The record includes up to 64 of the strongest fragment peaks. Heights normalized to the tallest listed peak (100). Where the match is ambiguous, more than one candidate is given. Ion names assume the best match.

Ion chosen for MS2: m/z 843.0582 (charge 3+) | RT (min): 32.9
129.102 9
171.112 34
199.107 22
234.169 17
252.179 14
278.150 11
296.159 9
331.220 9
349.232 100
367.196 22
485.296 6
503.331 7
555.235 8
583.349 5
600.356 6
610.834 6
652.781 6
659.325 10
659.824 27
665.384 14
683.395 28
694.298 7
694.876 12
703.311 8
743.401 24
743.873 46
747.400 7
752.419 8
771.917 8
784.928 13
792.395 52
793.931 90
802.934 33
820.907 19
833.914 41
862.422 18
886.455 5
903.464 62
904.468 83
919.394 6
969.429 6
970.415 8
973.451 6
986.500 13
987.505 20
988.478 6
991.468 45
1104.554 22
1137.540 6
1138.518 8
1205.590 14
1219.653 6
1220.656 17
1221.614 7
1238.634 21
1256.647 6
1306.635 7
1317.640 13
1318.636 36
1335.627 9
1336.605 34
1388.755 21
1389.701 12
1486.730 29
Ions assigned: 503.331 is y4+ | 600.356 is y5-H2O+ | 652.781 is b13-H2O++ | 703.311 is b14-H2O++ | 747.400 is y6+ | 862.422 is y7+ | 919.394 is b9+ | 973.451 is y8-H2O+ | 991.468 is y8+ | 1104.554 is y9+ | 1205.590 is y10+ | 1306.635 is y11+
ID: SDGVKESSESTNTTIEDEDTKVR
Confidence: good
Modifications: none; Mass error: -1.6 ppm; Cleavages seen: 8 of 22; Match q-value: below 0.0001; Order taken from the database: S1-E9, S10-N12, E18-D19, T20-R23

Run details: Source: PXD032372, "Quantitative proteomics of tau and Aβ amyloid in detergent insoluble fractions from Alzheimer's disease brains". The specimen is from Homo sapiens. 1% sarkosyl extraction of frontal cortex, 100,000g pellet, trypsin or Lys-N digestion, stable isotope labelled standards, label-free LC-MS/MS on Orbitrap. Sample conditions: material: frontal cortex; clinical group: Alzheimer's disease. Proteins were proteolysed with trypsin. The instrument was Orbitrap Eclipse, and the fragmentation method was HCD.